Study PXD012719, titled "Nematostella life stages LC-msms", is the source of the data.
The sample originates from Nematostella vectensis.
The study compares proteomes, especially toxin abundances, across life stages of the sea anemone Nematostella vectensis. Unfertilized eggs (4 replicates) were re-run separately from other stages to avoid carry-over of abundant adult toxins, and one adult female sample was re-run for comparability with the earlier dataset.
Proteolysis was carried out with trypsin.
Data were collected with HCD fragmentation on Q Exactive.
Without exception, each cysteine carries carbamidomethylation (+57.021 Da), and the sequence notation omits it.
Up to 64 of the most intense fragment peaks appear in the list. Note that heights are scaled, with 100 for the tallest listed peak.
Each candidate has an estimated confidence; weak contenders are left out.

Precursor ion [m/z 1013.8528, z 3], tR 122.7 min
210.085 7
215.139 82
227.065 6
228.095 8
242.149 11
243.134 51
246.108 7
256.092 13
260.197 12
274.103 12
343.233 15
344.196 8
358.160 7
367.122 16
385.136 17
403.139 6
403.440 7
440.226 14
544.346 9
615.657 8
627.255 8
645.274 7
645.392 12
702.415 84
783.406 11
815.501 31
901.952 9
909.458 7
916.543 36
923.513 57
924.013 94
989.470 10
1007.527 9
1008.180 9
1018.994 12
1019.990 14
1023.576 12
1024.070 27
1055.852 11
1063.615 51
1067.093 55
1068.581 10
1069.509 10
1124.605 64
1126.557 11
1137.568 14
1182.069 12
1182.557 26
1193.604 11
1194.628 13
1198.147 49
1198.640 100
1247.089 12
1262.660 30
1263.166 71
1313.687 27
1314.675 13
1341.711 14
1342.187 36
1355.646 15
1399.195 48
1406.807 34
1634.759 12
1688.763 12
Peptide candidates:
#1 LEDGTEFDSSIPRGEPFVFTLGTGQVIK, confident
Mods: none
Theoretical neutral mass: 3038.5237 Da
Precursor error: +4.2 ppm
Bonds covered: 16 of 27
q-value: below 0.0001
Organism: Nematostella vectensis
Measured neutral mass: 3038.537 Da
Order not fixed by the main ion series: L1-E2, G4-T5, S10-I11, P12-E15, P16-V18, G24-V26, I27-K28
Ions assigned:
mz,ion
215.139,a2+
243.134,b2+
256.092,DGT-H2O internal
260.197,y2+
274.103,DGT internal
344.196,PFV internal
358.160,b3+
440.226,PRGE internal
544.346,y5+
627.255,b6-H2O+
645.274,b6+
645.392,y6+
702.415,y7+
815.501,y8+
916.543,y9+
923.513,y17++
924.013,y17++ iso1
1008.180,precursor-NH3+++
1023.576,y19++
1024.070,y19++ iso1
1063.615,y10+
1067.093,y20++
1124.605,y21++
1198.147,y22++
1198.640,y22++ iso1
1262.660,y23++
1263.166,y23++ iso1
1399.195,y26++
1406.807,y13+